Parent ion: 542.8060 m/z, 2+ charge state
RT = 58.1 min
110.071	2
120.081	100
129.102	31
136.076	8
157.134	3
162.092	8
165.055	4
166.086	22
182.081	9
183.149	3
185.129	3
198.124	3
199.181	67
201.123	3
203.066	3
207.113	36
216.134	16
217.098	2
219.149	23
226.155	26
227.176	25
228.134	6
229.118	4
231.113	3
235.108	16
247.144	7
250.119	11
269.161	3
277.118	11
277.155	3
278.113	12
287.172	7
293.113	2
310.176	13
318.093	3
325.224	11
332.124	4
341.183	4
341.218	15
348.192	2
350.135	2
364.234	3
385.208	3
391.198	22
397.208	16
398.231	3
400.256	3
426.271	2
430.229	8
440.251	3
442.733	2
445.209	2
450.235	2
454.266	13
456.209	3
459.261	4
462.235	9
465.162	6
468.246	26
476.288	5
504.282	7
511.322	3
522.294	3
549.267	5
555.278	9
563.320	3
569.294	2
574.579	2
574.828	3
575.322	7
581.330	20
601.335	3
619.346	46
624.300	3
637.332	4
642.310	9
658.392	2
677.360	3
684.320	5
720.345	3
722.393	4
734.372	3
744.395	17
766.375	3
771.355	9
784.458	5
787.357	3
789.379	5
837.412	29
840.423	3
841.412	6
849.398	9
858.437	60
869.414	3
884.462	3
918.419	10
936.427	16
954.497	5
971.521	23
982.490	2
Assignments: 199.18: a2; 858.44: y7; 468.25: y4; 227.18: b2; 971.52: y8; 391.20: internal LNY; 581.33: y5; 744.40: y6; 397.21: y3; 341.22: b3; 310.18: y2; 182.08: y1; 462.24: internal NYIA; 136.08: Imm-Y; 287.17: internal ASK; 504.28: b4; 841.41: y7-NH3; 476.29: a4; 954.50: y8-NH3; 563.32: y5-H2O; 400.26: internal IASK; 840.42: y7-H2O; 269.16: internal ASK-H2O; 348.19: internal YIA; 450.24: y4-H2O
Candidate peptides: {"ILNYIASKY": "very high"}
Elemental formula: C52H81N11O14
Calculated mass: 1083.5964 Da
Precursor mass error: +0.9 ppm
Backbone bonds with an ion: 8 of 8
Order not fixed by the main ion series: none

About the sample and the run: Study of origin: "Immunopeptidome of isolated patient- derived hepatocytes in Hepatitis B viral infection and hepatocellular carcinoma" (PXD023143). Derived from Homo sapiens. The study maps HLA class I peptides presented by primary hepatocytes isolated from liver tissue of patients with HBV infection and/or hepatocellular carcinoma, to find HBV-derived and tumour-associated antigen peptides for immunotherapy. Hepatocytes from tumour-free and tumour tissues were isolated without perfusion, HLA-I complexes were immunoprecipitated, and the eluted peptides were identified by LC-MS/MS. Sample details: extract: HLA-I bound peptides (immunoprecipitation). Peptides analyzed as is, no protease digest. Measured on Orbitrap Fusion Lumos (HCD).